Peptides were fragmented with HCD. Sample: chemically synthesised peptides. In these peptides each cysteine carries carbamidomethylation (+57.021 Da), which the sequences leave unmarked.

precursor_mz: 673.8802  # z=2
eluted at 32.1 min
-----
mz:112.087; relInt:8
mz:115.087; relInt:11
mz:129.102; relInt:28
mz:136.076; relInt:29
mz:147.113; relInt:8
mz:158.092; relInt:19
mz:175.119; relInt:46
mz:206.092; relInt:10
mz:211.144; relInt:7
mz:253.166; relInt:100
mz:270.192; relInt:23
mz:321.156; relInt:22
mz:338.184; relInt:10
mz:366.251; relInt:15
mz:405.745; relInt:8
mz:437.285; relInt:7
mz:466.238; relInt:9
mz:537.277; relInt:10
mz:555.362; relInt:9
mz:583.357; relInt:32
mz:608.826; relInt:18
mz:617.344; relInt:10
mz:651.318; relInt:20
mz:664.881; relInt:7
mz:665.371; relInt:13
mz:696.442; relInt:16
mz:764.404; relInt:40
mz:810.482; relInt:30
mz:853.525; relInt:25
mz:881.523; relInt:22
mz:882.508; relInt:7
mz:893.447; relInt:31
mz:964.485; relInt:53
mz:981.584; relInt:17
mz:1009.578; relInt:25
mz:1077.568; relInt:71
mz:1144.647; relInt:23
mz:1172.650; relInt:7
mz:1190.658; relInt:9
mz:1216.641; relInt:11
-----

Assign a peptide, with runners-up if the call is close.
LRLAELNAQYR
ID confidence: 0.99

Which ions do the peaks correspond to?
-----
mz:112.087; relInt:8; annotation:imm R-NH3
mz:115.087; relInt:11; annotation:?
mz:129.102; relInt:28; annotation:?
mz:136.076; relInt:29; annotation:imm Y
mz:147.113; relInt:8; annotation:?
mz:158.092; relInt:19; annotation:y1-NH3
mz:175.119; relInt:46; annotation:y1
mz:206.092; relInt:10; annotation:?
mz:211.144; relInt:7; annotation:?
mz:253.166; relInt:100; annotation:b2-NH3
mz:270.192; relInt:23; annotation:b2
mz:321.156; relInt:22; annotation:y2-NH3
mz:338.184; relInt:10; annotation:y2
mz:366.251; relInt:15; annotation:b3-NH3
mz:405.745; relInt:8; annotation:b7²⁺
mz:437.285; relInt:7; annotation:b4-NH3
mz:466.238; relInt:9; annotation:y3
mz:537.277; relInt:10; annotation:y4
mz:555.362; relInt:9; annotation:a5
mz:583.357; relInt:32; annotation:b5
mz:608.826; relInt:18; annotation:y10-NH3²⁺
mz:617.344; relInt:10; annotation:y10²⁺
mz:651.318; relInt:20; annotation:y5
mz:664.881; relInt:7; annotation:precursor-H2O²⁺
mz:665.371; relInt:13; annotation:precursor-NH3²⁺
mz:696.442; relInt:16; annotation:b6
mz:764.404; relInt:40; annotation:y6
mz:810.482; relInt:30; annotation:b7
mz:853.525; relInt:25; annotation:a8
mz:881.523; relInt:22; annotation:b8
mz:882.508; relInt:7; annotation:?
mz:893.447; relInt:31; annotation:y7
mz:964.485; relInt:53; annotation:y8
mz:981.584; relInt:17; annotation:a9
mz:1009.578; relInt:25; annotation:b9
mz:1077.568; relInt:71; annotation:y9
mz:1144.647; relInt:23; annotation:a10
mz:1172.650; relInt:7; annotation:b10
mz:1190.658; relInt:9; annotation:?
mz:1216.641; relInt:11; annotation:y10-NH3
-----

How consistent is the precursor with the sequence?
Theoretical m/z = 673.8806, thus error = -0.6 ppm.

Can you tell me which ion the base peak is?
At m/z 253.166 the ion is b2-NH3, which denotes the first 2 residues (LR), charge 1+ after loss of ammonia.

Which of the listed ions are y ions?
y1, y2, y3, y4, y5, y6, y7, y8, y9 and y10.